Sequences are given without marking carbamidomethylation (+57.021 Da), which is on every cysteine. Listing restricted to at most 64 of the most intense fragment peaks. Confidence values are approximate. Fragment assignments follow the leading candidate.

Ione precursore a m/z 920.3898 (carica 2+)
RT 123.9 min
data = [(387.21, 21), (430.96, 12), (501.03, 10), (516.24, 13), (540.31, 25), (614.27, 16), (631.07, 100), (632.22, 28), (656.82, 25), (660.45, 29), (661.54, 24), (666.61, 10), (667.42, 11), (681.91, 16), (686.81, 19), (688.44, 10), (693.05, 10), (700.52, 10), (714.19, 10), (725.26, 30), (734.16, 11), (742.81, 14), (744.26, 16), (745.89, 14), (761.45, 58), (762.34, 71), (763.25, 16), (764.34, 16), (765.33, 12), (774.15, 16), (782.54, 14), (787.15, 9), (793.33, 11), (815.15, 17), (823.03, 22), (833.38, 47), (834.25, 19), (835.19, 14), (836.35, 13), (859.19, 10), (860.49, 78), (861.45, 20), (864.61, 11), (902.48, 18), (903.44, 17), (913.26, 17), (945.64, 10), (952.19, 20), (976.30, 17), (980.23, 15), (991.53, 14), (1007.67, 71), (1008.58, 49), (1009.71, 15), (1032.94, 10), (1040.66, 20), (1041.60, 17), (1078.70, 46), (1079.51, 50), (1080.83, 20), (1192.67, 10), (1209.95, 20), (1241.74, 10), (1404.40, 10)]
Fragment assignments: y_7 = 833.38, y_9 +VM[+15.9949] = 1079.51, y_9++ = 540.31, b_6 = 761.45, b_7 +V = 860.49, b_8 +M[+15.9949] = 1007.67, b_5-H2O = 614.27, b_6-NH3 = 744.26, y_7 13C = 834.25, b_7 13C = 861.45, b_8 13C = 1008.58
Possible peptides:
1. KNEEMEVM[+15.9949]EVEDEGR (confidence 0.90)
Mods: oxidation on M8
Protein: Microfibrillar-associated protein 1 (MFAP1, P55081)
Residues: 160-174
Taxon: Homo sapiens

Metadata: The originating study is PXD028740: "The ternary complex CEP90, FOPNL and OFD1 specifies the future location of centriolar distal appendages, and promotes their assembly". The sample under study is from Homo sapiens. Sample details: strain: HEK293 Flp-In T-REx; material: centrosome-nucleus complexes; extract: streptavidin pull-down (BioID). Proteins were subjected to digestion with trypsin. How were the spectra acquired? On Orbitrap Fusion, using CID. Low-resolution MS/MS; allow 0.5 m/z on fragment masses.